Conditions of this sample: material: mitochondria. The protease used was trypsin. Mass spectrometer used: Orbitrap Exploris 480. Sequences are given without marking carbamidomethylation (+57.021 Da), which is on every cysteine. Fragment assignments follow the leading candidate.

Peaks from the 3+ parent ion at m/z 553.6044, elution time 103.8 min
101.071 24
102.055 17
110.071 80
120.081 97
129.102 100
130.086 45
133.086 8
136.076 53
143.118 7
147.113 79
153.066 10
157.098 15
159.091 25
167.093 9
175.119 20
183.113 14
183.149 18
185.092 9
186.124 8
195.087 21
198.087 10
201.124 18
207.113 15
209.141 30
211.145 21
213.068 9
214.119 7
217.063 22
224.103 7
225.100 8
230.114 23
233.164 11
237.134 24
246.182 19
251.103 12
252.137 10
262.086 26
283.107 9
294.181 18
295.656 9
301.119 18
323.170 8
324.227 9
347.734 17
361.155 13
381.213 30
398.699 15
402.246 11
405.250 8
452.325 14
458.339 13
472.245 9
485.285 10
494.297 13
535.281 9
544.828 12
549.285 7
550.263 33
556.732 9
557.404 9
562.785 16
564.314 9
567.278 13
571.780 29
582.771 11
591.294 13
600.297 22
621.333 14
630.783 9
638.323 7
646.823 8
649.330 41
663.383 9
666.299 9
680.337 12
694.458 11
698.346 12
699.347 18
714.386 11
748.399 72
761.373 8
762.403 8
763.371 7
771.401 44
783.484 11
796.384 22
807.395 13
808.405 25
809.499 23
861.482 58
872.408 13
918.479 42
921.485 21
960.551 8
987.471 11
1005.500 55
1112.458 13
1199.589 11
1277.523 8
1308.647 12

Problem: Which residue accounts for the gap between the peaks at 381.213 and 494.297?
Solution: The observed gap, 113.084, agrees with the residue mass of leucine or isoleucine (L/I), 113.084.

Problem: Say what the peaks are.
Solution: 147.113 = y1, 294.181 = y2, 381.213 = y3, 494.297 = y4, 714.386 = y6, 771.401 = y7, 918.479 = y8, 1005.500 = y9, 571.780 = y10^2, 1199.589 = y11, 600.297 = y11^2, 262.086 = b2, 361.155 = b3, 129.102 = y1-H2O, 130.086 = y1-NH3, 562.785 = y10-H2O^2, 591.294 = y11-H2O^2, 198.087 = b2-CH4SO, 110.071 = imm. H, 120.081 = imm. F, 136.076 = imm. Y

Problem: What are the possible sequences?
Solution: M(+15.99)NVVGHSFGGYLSFK (99%)

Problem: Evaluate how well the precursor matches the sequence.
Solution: We calculate m/z 553.6047, so the error is -0.5 ppm.

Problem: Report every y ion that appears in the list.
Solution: y1, y2, y3, y4, y6, y7, y8, y9, y10 and y11.

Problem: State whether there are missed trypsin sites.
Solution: The peptide contains none.

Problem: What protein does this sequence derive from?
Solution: Protein ECM18 (ECM18, Q04623), residues 230 to 244.